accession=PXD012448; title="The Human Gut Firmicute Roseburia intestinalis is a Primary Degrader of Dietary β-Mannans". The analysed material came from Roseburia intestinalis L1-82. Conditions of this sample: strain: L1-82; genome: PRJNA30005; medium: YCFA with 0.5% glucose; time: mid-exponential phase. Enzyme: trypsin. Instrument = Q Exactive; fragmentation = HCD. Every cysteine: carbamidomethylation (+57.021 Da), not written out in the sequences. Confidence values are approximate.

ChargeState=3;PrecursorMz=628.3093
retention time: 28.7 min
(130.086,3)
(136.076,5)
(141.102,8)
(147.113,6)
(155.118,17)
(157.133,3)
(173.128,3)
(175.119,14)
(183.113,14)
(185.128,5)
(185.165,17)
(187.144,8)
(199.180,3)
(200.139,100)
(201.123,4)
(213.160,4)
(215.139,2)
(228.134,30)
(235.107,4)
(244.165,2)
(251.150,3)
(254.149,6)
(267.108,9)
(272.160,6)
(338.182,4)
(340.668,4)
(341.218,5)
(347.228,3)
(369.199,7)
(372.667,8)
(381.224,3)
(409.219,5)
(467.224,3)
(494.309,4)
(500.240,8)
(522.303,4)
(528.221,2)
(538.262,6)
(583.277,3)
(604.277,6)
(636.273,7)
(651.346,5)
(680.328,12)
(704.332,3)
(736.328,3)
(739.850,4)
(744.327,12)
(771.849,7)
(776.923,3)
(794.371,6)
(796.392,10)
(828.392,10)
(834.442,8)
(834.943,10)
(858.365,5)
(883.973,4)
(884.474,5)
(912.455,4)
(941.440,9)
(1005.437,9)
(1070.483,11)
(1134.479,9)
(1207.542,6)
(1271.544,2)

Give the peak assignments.
157.133 = int IA-CO, 173.128 = int SL-CO, 175.119 = y1, 183.113 = int SL-H2O, 185.128 = int IA, 200.139 = a2, 201.123 = int SL, 228.134 = b2, 251.150 = int LH, 254.149 = int IAS-H2O, 267.108 = int HE, 272.160 = int IAS, 338.182 = int SLH, 340.668 = y6-CH4SO++, 341.218 = b3, 369.199 = y3, 372.667 = y6++, 409.219 = int ASLH, 467.224 = int SLHE, 500.240 = y4, 528.221 = int HEFN, 583.277 = y5-CH4SO, 604.277 = y10-CH4SO++, 636.273 = y10++, 680.328 = y6-CH4SO, 704.332 = y12-CH4SO++, 736.328 = y12++, 739.850 = y13-CH4SO++, 744.327 = y6, 771.849 = y13++, 794.371 = y7-CH4SO, 796.392 = y14-CH4SO++, 828.392 = y14++, 858.365 = y7, 941.440 = y8-CH4SO, 1005.437 = y8, 1070.483 = y9-CH4SO, 1134.479 = y9, 1207.542 = y10-CH4SO, 1271.544 = y10

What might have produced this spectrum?
NIIASLHEFNPM(+15.99)MGHR (90%); or NIIASLHEFNPMM(+15.99)GHR (5%)

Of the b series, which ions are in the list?
b2 and b3.

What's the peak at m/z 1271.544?
What appears at m/z 1271.544 is y10, namely the last 10 residues (HEFNPMMGHR), charge 1+.